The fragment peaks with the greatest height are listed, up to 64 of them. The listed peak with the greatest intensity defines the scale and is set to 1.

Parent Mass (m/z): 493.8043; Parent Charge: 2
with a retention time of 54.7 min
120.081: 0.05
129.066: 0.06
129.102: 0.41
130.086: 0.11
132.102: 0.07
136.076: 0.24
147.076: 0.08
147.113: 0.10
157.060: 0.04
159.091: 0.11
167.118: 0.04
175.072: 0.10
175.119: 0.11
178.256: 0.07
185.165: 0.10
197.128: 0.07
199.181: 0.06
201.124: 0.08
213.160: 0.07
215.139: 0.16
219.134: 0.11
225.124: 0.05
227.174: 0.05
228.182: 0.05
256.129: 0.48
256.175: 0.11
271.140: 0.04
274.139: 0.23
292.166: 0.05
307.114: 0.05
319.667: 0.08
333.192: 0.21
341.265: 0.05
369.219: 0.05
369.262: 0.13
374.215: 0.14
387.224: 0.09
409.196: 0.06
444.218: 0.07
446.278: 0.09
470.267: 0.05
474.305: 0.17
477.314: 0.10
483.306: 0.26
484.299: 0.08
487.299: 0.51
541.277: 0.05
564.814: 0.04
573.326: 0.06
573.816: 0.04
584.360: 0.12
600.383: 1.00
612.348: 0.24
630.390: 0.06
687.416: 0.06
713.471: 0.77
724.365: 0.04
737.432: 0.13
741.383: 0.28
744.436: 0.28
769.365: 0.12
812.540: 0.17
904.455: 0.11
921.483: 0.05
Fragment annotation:
- y1 +R, 175.12
- y3 +QA, 374.22
- y4 +I, 487.30
- y5 +I, 600.38
- y6 +I, 713.47
- y7 +V, 812.54
- b2 +SS, 175.07
- b3 +V, 274.14
- b4 +I, 387.22
- b2-H2O, 157.06
- b3-H2O, 256.13
- a2, 147.08
- int VI-CO, 185.17
- int II-CO, 199.18
- int VI, 213.16
- int II, 227.17
Peptide: SSVIIIQAR
P(correct): 0.99
Modifications: none
Calculated mass: 985.5920 Da
Bond coverage: 6 of 8
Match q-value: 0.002
Protein: Abnormal spindle-like microcephaly-associated protein (ASPM, Q8IZT6)
Precursor neutral mass: 985.594 Da
Stretches of unproven order: Q7-A8

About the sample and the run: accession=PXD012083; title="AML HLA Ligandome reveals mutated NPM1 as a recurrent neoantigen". The specimen is from Homo sapiens. Conditions of this sample: clinical group: acute myeloid leukemia; extract: HLA-bound peptides (immunoprecipitation). Was there a digestion step? No, the peptides were measured without protease treatment. The data were collected using HCD fragmentation.